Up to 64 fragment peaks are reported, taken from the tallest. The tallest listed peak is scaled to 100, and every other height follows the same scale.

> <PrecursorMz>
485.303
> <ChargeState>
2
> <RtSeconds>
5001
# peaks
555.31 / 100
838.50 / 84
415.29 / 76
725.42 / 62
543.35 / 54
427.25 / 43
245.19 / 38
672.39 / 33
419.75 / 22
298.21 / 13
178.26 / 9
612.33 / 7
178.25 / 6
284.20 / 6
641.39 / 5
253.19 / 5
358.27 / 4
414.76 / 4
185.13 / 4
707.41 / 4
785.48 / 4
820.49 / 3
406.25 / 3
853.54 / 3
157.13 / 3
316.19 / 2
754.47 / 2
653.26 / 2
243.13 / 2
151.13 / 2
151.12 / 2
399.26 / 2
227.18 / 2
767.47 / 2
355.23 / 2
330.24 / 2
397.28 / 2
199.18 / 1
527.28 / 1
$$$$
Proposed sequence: ALIEGAGILL
Confidence in the match: firm
Modified residues: none | Formula: C45H80N10O13 | Share of listed intensity explained: 88% | Backbone bonds with an ion: 7 of 9 | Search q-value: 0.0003 | Precursor neutral mass: 968.591 Da
Peak identities: 245.19 [y2 +LL] | 358.27 [y3 +I] | 415.29 [y4 +G] | 543.35 [y6 +GA] | 672.39 [y7 +E] | 785.48 [y8 +I] | 185.13 [b2 +AL] | 298.21 [b3 +I] | 427.25 [b4 +E] | 555.31 [b6 +GA] | 612.33 [b7 +G] | 725.42 [b8 +I] | 838.50 [b9 +L] | 227.18 [y2-H2O] | 397.28 [y4-H2O] | 767.47 [y8-H2O] | 707.41 [b8-H2O] | 820.49 [b9-H2O] | 157.13 [a2] | 399.26 [a4] | 243.13 [int(IE)] | 284.20 [int(GIL)] | 355.23 [int(AGIL)]

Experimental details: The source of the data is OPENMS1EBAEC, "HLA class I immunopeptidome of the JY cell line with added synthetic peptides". The specimen is from Homo sapiens. Digestion enzyme: none used. Fragmentation | CID.